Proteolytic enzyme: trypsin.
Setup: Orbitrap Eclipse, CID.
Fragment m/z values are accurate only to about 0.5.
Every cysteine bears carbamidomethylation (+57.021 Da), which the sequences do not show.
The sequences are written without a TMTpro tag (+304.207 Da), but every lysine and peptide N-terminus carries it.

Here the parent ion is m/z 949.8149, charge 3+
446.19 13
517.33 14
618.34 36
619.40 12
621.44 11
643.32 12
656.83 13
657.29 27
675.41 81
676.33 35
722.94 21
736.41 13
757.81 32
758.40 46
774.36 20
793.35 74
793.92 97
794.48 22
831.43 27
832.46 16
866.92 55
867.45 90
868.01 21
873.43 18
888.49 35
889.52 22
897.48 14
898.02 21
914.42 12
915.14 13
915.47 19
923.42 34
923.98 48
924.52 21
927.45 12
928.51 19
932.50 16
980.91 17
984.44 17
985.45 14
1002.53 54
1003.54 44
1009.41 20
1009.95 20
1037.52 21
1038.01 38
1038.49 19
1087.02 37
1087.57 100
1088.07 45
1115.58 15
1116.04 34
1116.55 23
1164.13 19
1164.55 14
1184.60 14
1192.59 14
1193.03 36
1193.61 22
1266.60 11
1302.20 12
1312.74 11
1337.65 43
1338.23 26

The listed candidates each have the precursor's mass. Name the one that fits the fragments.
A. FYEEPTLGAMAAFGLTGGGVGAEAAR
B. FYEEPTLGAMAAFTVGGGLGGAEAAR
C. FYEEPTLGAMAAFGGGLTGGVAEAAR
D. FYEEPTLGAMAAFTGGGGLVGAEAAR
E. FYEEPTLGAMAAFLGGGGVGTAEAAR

Option E, FYEEPTLGAMAAFLGGGGVGTAEAAR.

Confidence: secure, 99%
Ions assigned: 446.19: y4, 517.33: y5, 618.34: y6, 619.40: y6 M+1, 675.41: y7, 676.33: y7 M+1, 774.36: y8, 831.43: y9, 866.92: b13++, 873.43: b4, 888.49: y10, 889.52: y10 M+1, 923.42: b14++, 927.45: y11-H2O, 928.51: y11-NH3, 1002.53: y12, 1003.54: y12 M+1, 1038.01: b18++, 1087.02: b19++, 1115.58: y13, 1116.04: b20++, 1184.60: b7, 1192.59: b22-H2O++, 1312.74: b9, 1337.65: b25++